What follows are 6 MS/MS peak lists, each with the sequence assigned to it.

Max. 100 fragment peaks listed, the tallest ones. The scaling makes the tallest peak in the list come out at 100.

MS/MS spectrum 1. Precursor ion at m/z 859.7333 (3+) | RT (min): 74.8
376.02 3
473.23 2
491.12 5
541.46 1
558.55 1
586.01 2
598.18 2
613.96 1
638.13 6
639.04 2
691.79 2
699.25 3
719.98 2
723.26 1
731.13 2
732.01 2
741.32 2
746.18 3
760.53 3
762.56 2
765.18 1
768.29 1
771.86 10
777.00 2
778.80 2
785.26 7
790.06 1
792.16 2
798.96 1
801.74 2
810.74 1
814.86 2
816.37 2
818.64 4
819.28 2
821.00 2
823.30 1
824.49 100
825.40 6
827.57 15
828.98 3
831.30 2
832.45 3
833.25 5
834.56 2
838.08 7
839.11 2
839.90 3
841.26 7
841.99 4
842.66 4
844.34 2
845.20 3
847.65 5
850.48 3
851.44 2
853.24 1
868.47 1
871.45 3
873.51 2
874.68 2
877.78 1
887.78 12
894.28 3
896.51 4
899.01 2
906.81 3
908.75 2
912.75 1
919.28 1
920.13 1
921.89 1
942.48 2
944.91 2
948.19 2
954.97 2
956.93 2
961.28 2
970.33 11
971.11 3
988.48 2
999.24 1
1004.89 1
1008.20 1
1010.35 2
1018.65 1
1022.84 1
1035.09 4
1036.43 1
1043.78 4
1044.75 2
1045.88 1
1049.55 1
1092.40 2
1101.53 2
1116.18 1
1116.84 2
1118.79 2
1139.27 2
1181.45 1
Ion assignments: 887.78: b13-H2O++; 970.33: b14++; 771.86: b11++; 785.26: y4; 638.13: y3; 491.12: y2; 1043.78: b15++; 376.02: y1; 639.04: y3 iso1
Best match: (+229.16)-SEISNSYEDQC(+57.02)SYFFDK(+229.16)
Est. probability: 90%

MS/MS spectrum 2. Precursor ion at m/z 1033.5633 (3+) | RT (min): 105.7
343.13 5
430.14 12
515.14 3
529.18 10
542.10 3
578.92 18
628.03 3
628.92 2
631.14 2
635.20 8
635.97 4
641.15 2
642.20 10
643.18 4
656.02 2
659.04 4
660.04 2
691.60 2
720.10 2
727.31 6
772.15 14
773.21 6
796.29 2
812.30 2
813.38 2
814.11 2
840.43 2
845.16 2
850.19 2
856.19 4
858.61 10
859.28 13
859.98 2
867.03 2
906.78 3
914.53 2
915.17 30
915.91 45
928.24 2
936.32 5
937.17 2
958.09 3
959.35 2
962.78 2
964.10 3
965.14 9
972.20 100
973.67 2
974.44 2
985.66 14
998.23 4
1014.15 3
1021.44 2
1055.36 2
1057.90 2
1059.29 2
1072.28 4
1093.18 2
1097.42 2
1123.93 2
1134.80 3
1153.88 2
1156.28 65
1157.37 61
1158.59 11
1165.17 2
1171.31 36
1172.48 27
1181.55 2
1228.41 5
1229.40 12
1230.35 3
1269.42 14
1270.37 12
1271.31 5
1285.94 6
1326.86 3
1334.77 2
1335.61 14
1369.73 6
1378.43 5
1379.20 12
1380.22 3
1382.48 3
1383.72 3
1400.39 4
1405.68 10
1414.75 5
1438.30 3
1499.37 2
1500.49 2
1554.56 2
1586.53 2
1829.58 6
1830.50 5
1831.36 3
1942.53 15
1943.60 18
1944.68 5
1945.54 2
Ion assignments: 972.20: y9; 1156.28: y11; 915.91: b15++; 1171.31: b9; 578.92: y11++; 1335.61: b23++; 1269.42: y12; 859.28: b14++; 1379.20: b24++; 430.14: y4; 1270.37: y12 iso1; 1229.40: b21++; 642.20: y6; 1405.68: b25-H2O++ or b25-NH3++; 529.18: y5; 635.20: y12++; 1829.58: b15; 1830.50: b15 iso1; 1228.41: b10; 343.13: y3; 856.19: b6; 643.18: y6 iso1; 1072.28: b8; 1014.15: y19++; 1382.48: y13; 542.10: b3; 1059.29: y10; 691.60: y13++; 812.30: y8
Best match: (+229.16)-QLANSLESVGPIDYILPSC(+57.02)GIIVSAPR
Est. probability: 99%

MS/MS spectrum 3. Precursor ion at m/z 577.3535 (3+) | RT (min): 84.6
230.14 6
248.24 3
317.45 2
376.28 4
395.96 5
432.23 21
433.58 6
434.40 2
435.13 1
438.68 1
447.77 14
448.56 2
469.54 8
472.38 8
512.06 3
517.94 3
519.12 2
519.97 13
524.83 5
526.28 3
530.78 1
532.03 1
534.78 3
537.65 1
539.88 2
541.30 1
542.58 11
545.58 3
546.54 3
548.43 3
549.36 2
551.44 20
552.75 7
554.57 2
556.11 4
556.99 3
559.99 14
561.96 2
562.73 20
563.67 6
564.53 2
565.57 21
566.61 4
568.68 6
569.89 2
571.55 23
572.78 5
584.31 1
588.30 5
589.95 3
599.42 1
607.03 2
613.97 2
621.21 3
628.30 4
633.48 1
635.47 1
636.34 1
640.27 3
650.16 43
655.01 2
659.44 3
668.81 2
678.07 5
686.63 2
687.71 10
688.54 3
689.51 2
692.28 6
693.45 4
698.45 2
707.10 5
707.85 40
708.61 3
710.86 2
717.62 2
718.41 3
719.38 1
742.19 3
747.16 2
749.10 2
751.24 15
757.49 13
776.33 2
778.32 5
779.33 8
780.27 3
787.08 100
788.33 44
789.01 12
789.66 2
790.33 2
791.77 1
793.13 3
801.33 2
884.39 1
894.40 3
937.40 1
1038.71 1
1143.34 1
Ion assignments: 650.16: y7++; 707.85: y8++; 571.55: prec-H2O+++; 432.23: b2; 551.44: a3; 519.97: y5++; 469.54: y4++; 692.28: b4; 678.07: b8++; 376.28: y1
Best match: (+229.16)-SDFITFGK(+229.16)K(+229.16)
Est. probability: 99%

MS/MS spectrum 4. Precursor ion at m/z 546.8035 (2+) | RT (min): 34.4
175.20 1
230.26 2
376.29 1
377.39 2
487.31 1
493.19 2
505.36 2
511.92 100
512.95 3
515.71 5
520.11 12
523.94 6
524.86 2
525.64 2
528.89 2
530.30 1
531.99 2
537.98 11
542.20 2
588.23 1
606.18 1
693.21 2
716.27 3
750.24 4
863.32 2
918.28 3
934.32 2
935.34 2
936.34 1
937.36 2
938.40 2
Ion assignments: 537.98: prec-H2O++; 750.24: b5; 918.28: b7; 716.27: y7; 505.36: b2
Best match: (+229.16)-FQTSGPAR
Est. probability: 90%

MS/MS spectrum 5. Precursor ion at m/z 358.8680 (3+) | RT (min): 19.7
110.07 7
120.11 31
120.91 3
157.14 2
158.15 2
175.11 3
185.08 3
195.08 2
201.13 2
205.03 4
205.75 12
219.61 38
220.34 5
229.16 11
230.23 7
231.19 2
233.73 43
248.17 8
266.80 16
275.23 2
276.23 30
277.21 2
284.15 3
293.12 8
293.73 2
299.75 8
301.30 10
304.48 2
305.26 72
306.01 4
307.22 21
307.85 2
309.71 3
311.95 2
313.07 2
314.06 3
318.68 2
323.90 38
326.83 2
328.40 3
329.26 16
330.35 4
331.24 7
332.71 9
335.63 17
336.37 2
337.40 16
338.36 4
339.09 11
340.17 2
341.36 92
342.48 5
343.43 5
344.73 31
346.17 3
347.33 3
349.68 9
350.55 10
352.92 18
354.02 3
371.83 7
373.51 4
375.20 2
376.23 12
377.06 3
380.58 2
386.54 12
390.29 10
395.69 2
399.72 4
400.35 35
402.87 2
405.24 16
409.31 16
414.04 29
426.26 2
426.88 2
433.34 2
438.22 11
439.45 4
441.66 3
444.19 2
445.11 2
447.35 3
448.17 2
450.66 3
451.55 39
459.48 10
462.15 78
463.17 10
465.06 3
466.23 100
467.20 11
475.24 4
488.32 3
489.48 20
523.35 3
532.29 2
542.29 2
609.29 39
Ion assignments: 466.23: b2; 462.15: y4; 305.26: y5++; 233.73: b2++; 609.29: y5; 400.35: b5++; 120.11: imm F; 276.23: y2; 307.22: b3++; 352.92: prec-H2O+++; 335.63: b4++; 329.26: b1; 405.24: y3; 438.22: a2; 467.20: b2 iso1; 463.17: y4 iso1; 301.30: a1; 110.07: imm H; 175.11: y1
Best match: (+229.16)-VHFGETR
Est. probability: 99%

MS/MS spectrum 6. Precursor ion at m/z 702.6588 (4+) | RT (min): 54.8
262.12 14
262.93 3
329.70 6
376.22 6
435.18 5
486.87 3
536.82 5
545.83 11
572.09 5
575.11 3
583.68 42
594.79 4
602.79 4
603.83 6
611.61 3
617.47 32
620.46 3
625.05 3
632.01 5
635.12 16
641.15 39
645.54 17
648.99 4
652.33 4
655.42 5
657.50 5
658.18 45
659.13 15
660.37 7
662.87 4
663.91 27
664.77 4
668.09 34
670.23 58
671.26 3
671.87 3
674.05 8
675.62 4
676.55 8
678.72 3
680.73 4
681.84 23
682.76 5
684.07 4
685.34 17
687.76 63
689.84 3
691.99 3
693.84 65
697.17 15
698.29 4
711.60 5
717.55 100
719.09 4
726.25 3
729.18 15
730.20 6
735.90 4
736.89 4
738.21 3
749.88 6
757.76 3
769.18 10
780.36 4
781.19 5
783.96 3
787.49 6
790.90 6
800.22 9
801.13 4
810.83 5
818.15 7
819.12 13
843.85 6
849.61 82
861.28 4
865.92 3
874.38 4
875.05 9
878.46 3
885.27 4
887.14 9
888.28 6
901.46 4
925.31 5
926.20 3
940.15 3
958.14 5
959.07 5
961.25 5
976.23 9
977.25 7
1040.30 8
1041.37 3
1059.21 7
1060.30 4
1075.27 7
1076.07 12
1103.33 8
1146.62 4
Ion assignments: 717.55: b17+++; 849.61: b21+++; 693.84: y14++ or b16+++; 670.23: b15+++; 658.18: y6; 583.68: b12+++; 617.47: b13+++; 729.18: y7; 659.13: y6 iso1; 262.12: y2; 1076.07: b17++; 769.18: b10++; 875.05: b12++; 887.14: y9; 800.22: y8; 888.28: y9 iso1; 730.20: y7 iso1; 801.13: y8 iso1
Best match: (+229.16)-REPGSIVK(+229.16)PNVLTASAAPLADSR
Est. probability: 99%

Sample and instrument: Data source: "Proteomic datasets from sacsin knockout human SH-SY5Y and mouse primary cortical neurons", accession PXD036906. Source species: Mus musculus. Lysates acetone precipitated, reduced, alkylated, trypsin digested, TMT labelled and mixed, high pH reversed-phase fractionated into 24 concatenated fractions; nanoLC C18 on Orbitrap Fusion Lumos in SPS-MS3 mode. Proteins were cut into peptides with trypsin. The experiment used CID for fragmentation. Fragment masses are of low resolution, good to about 0.5 m/z.